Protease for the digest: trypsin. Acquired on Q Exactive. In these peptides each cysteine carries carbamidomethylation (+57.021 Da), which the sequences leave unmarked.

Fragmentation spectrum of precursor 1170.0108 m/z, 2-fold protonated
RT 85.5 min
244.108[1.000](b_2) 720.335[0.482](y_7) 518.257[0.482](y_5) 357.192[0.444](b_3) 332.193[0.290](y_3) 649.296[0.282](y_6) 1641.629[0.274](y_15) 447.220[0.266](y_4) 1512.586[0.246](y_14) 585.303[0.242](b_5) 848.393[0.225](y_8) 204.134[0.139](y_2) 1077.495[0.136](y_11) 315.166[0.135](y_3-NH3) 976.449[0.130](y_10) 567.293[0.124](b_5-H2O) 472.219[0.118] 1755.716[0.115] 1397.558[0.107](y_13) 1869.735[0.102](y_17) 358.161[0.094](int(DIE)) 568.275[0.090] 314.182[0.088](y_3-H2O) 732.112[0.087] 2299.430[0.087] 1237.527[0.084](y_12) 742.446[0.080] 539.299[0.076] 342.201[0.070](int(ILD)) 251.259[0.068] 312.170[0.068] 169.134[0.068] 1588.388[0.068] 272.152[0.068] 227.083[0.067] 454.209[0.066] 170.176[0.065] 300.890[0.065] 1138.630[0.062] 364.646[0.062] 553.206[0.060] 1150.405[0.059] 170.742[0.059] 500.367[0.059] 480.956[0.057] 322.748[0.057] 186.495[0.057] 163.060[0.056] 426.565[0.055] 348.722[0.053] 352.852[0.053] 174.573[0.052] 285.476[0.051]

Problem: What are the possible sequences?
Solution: WGILDIEDCCTGAQAMADQGK
Reliability: 99%

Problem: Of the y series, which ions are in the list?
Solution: y2, y3, y4, y5, y6, y7, y8, y10, y11, y12, y13, y14, y15 and y17.